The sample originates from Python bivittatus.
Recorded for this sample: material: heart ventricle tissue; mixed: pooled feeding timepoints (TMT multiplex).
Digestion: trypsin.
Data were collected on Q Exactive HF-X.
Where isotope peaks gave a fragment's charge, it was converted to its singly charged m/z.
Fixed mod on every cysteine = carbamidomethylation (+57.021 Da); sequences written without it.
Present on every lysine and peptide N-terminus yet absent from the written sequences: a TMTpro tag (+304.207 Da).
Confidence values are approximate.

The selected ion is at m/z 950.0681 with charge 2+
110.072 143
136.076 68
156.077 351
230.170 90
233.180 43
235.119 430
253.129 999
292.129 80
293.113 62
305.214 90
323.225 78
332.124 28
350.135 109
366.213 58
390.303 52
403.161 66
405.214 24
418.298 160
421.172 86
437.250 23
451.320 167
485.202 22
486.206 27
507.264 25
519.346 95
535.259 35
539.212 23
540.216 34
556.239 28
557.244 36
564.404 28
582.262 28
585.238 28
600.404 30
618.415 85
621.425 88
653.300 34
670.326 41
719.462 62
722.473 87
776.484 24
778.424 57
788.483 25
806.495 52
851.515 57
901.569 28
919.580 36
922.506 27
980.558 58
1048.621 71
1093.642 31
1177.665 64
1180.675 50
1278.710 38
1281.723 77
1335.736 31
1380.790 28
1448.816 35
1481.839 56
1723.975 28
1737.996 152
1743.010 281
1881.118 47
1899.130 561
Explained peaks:
- 1899.13: prec
- 451.32: y1
- 418.30: b1
- 519.35: b2
- 305.21: whole tag
- 621.43: y3
- 722.47: y4
- 618.42: b3
- 1281.72: y9
- 1048.62: b7
- 1177.67: b8
- 719.46: b4
- 980.56: y6
- 851.52: y5
- 1481.84: y11
- 390.30: a1
- 806.50: b5
- 1180.68: y8
- 1278.71: b9
- 919.58: b6
- 1448.82: b11
- 1335.74: b10
- 1093.64: y7
- 600.40: b3-H2O
- 901.57: b6-H2O
- 564.40: y2
- 1380.79: y10
- 788.48: b5-H2O
Match: LTVTSLQ[Deamidated]ETGLK
Posterior probability: 99%
Modified residues: deamidation on Q7
Molecular formula: C72[13C]14H149N15[15N]4O27
Calculated monoisotopic mass: 1898.1221 Da
Mass error: -0.3 ppm
Share of listed intensity explained: 38%
Backbone bonds with an ion: 11 of 11
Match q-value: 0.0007
Species: Python bivittatus
Observed mass: 1898.122 Da